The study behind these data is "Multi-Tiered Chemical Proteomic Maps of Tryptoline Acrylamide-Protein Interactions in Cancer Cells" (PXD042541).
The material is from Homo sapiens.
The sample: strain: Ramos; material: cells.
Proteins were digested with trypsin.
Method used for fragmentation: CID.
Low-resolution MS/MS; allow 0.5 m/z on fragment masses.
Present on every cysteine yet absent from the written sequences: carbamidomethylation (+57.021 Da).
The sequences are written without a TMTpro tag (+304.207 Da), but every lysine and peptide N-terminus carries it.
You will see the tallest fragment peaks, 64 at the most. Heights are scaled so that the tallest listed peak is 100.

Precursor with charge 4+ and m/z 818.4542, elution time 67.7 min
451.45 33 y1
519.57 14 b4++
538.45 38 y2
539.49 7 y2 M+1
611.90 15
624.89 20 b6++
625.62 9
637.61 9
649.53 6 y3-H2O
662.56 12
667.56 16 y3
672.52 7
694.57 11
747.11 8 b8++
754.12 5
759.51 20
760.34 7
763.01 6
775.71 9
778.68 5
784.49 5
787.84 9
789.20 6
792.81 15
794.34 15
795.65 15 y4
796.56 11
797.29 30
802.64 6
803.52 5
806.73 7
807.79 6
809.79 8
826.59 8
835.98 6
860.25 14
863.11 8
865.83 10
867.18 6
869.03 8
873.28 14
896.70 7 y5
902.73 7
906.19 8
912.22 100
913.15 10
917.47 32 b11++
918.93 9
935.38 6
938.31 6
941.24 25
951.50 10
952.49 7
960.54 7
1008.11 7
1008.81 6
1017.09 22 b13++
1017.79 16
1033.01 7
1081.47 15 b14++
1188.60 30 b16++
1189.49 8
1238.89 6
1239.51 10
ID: GNKEPNPM(ox)VQLSIQDVTQESK
Confidence: 0.99
Modified residues: oxidation on M8
Formula: C122[13C]21H239N31[15N]6O46S
Calculated mass: 3269.7747 Da
Share of listed intensity explained: 32%
Protein: Extended synaptotagmin-1 (ESYT1, Q9BSJ8)
Stretches of unproven order: G1-E4, P5-N6, P7-M8, V9-L11, S12-I13, D15-V16